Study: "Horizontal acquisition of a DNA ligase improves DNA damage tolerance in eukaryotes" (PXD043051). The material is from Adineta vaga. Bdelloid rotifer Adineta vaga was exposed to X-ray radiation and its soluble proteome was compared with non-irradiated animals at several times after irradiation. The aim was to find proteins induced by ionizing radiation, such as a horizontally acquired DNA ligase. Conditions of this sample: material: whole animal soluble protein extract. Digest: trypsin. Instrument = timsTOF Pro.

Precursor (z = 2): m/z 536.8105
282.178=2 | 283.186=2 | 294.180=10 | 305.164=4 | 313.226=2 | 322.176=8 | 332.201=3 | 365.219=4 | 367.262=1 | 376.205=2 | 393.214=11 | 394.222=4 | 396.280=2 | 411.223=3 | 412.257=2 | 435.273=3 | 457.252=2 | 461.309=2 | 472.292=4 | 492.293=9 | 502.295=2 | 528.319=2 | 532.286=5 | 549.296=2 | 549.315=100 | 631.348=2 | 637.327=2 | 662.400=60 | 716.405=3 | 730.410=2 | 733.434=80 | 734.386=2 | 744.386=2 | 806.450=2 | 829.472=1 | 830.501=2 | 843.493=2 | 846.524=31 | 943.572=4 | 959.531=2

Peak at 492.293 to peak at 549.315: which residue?
The difference is 57.022, which corresponds to glycine (G), residue mass 57.021.

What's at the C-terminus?
That is arginine (R).

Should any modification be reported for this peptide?
No modifications to list.

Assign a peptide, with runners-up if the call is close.
EPIALGGIFR
Conf.: 0.99
Lower-ranked matches: none

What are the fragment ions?
y2-NH3	305.164
b3-H2O	322.176
b4-H2O	393.214
b4	411.223
y3	435.273
y9²⁺	472.292
y4	492.293
y5-NH3	532.286
y5	549.315
y6	662.400
y7-NH3	716.405
y7	733.434
y8	846.524
y9	943.572